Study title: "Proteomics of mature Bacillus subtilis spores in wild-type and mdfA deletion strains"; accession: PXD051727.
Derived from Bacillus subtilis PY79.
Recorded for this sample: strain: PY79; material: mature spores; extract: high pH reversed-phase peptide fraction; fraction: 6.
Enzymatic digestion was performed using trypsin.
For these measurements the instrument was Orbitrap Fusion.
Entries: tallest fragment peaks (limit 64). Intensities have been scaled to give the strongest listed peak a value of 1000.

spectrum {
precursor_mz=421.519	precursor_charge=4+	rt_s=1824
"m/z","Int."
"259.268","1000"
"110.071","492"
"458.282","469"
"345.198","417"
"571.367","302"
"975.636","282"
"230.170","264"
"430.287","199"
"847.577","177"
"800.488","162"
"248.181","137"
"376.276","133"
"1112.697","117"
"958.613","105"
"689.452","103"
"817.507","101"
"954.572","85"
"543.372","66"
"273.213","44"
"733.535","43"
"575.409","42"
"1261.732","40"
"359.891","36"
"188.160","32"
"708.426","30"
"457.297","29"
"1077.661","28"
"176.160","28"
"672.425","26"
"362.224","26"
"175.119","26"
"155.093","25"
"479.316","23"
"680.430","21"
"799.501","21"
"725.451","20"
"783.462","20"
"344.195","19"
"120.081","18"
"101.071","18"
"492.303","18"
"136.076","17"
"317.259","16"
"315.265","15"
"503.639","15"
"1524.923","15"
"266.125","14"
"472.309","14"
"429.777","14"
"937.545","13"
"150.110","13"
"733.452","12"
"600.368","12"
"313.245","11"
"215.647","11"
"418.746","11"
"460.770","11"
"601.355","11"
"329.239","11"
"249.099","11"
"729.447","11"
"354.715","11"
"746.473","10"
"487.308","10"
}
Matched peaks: 376.276 [y1 +K(tmt)] | 733.535 [y2 +K(tmt)] | 847.577 [y3 +N] | 975.636 [y4 +Q] | 1112.697 [y5 +H] | 345.198 [b1 +(tmt)-D] | 458.282 [b2 +I] | 571.367 [b3 +I] | 708.426 [b4 +H] | 354.715 [b4^2] | 418.746 [b5^2 +Q] | 958.613 [y4-NH3] | 430.287 [a2] | 543.372 [a3] | 680.430 [a4] | 266.125 [int(HQ)] | 472.309 [int(NK(tmt))] | 600.368 [int(QNK(tmt))] | 101.071 [imm Q] | 110.071 [imm H] | 230.170 [tag ion]
Candidate peptides:
#1 (tmt)-DIIHQNK(tmt)K(tmt) (99%)
Molecular formula: C67[13C]12H134N17[15N]3O19; Backbone bonds with an ion: 7 of 7; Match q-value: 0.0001; Source protein: Probable glycolate oxidase iron-sulfur subunit (glcF, P94534); Position in protein: 103-110; Protein's organism: Bacillus subtilis; Observed mass: 1682.047 Da; Residues the ladder does not order: none